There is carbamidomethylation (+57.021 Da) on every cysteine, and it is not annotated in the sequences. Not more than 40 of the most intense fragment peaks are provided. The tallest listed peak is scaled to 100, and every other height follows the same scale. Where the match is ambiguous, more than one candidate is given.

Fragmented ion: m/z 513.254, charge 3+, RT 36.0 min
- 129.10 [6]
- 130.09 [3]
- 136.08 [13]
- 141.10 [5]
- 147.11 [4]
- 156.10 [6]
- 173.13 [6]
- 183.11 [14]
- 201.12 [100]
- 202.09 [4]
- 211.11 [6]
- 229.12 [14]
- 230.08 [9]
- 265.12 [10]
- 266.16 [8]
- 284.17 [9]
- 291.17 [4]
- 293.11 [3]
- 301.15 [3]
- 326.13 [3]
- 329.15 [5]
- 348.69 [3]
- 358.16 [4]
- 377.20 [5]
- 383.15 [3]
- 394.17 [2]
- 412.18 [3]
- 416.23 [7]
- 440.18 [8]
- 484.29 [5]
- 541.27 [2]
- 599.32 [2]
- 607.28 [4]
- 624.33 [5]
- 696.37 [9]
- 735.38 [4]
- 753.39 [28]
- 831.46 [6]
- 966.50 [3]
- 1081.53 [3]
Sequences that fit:
* DIEVDGGVGPDTVHK - 99%
Modifications: none
Chemical formula: C65H104N18O25
Calculated mass: 1536.7420 Da
Matched intensity: 68%
Cleavages seen: 10 of 14
Protein: Ribulose-phosphate 3-epimerase (RPE, Q96AT9)
Location: 171-185
Organism: Homo sapiens
Observed mass: 1536.740 Da
Residues whose order the peaks leave open: D1-I2, G6-V8, T12-V13
Fragment matches:
- 129.10: y1-H2O+
- 130.09: y1-NH3+
- 147.11: y1+
- 201.12: a2+
- 211.11: b2-H2O+
- 229.12: b2+
- 230.08: internal DGG
- 266.16: y2-H2O+
- 284.17: y2+
- 329.15: internal VDGG
- 348.69: y6++
- 358.16: b3+
- 377.20: y7++
- 484.29: y4+
- 541.27: y11++
- 599.32: y5+
- 696.37: y6+
- 735.38: y7-H2O+
- 753.39: y7+
- 966.50: y10+
- 1081.53: y11+

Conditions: The sample was prepared from Homo sapiens. Fragmentation was carried out by HCD.